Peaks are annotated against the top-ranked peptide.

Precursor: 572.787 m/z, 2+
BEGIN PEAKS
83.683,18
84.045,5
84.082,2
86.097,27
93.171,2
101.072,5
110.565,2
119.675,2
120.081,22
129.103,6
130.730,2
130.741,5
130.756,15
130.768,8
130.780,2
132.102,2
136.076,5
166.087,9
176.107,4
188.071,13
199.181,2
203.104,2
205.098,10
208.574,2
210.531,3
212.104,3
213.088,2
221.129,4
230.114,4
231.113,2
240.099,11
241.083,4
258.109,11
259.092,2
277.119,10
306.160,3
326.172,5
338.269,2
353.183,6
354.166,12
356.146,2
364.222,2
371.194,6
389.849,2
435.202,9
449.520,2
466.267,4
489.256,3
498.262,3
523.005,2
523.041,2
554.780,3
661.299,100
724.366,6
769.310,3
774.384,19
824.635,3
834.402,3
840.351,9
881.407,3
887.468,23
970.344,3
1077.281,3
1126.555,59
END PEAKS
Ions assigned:
306.160: y2
435.202: y3
661.299: y5
774.384: y6
887.468: y7
258.109: b2
371.194: b3
498.262: b8++
240.099: b2-H2O
241.083: b2-NH3
353.183: b3-H2O
354.166: b3-NH3
466.267: b4-H2O
489.256: b8-H2O++
101.072: a1
230.114: a2
259.092: int. EE
356.146: int. PEE
84.045: E-H2O immonium
86.097: L/I immonium
Peptide candidates:
1. QEILPEERM, very high
Modified residues: none | Elemental formula: C48H81N13O17S | Bonds covered: 6 of 8 | From protein: Cold shock domain-containing protein E1 (CSDE1, O75534) | Species: Homo sapiens | Measured neutral mass: 1143.559 Da

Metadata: The sample was taken from Homo sapiens. Sample conditions: material: xenograft tumor from NSG mouse; clinical group: acute myeloid leukemia; extract: MHC class I peptides. Protease digestion: not performed. MS/MS acquired on Q Exactive HF.